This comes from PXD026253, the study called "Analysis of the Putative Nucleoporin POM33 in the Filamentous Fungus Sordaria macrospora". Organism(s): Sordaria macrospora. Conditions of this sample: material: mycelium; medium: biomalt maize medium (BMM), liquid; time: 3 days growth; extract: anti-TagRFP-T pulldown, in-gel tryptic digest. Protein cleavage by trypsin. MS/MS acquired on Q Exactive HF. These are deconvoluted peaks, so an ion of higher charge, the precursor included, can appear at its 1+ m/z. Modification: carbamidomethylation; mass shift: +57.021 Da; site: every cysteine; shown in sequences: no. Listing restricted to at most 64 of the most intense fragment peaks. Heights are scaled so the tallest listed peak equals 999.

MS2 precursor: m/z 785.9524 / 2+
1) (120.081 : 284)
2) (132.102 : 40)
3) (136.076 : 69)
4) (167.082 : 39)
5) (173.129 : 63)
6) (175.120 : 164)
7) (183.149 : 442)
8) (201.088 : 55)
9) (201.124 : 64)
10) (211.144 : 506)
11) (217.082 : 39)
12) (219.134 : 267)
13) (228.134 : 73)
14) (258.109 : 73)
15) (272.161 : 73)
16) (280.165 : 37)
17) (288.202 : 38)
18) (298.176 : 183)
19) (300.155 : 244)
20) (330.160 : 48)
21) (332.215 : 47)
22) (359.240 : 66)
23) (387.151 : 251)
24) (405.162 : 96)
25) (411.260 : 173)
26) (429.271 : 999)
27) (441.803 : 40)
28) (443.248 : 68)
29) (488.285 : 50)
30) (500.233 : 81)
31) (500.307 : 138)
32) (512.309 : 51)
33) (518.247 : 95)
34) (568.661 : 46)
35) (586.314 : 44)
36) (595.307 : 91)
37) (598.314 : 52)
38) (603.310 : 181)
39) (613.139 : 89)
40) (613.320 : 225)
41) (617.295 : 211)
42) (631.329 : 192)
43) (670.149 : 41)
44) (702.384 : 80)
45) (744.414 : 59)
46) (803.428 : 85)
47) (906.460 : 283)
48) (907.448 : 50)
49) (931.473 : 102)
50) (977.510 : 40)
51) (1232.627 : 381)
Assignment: STSEILLLDVAPLSL
Conf.: confident, 99%
Error: +2.4 ppm | Intensity explained: 43% | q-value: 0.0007 | Source protein: Heat shock protein 70 (SMACR_08900, A0A8S8ZGZ7) | Precursor neutral mass: 1569.890 Da | Residues the ladder does not order: S1-E4, L8-V10
Peak annotations: y1 132.102 | y2-H2O 201.124 | y2 219.134 | b3-H2O 258.109 | PLS-H2O internal 280.165 | PLS internal 298.176 | y3 332.215 | b4-H2O 387.151 | b4 405.162 | y4-H2O 411.260 | y4 429.271 | SEIL internal 443.248 | b5-H2O 500.233 | y5 500.307 | b5 518.247 | b6-H2O 613.320 | b6 631.329 | b7 744.414